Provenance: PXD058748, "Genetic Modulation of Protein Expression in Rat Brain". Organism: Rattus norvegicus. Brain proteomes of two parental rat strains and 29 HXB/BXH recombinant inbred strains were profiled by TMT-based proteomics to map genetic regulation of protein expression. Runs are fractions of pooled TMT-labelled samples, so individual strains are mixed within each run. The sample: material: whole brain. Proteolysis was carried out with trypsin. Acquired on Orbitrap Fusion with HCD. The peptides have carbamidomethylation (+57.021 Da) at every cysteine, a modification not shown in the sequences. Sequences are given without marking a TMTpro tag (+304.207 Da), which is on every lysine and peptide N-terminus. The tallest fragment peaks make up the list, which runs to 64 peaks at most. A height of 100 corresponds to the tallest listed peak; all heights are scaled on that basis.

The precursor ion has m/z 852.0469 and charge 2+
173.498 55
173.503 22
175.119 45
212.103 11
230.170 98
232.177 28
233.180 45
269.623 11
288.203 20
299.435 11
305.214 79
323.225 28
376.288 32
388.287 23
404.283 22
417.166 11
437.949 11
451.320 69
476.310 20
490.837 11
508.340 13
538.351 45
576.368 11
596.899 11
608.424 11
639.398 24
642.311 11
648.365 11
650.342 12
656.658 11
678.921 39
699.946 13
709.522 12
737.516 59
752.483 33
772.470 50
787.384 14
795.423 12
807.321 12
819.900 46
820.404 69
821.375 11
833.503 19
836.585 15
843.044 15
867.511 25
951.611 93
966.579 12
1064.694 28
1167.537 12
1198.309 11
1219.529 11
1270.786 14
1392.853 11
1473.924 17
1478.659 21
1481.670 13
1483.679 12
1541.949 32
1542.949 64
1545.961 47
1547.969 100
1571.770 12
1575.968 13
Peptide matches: {"KVDITSK": 0.99}
PTMs: only the fixed ones; Chemical formula: C58[13C]21H138N12[15N]6O21; Error: -1.1 ppm; Share of listed intensity explained: 29%; Bond coverage: 6 of 6; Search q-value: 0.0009; Source protein: Endophilin-A2 (Sh3gl1, O35964); Location: 39-45; Protein's organism: Rattus norvegicus; Measured neutral mass: 1702.079 Da
Marked peaks:
* 305.214 = cleaved tag
* 451.320 = y(1)
* 538.351 = y(2)
* 639.398 = y(3)
* 709.522 = a(1)
* 737.516 = b(1)
* 752.483 = y(4)
* 836.585 = b(2)
* 843.044 = p-H2O++
* 867.511 = y(5)
* 951.611 = b(3)
* 966.579 = y(6)
* 1064.694 = b(4)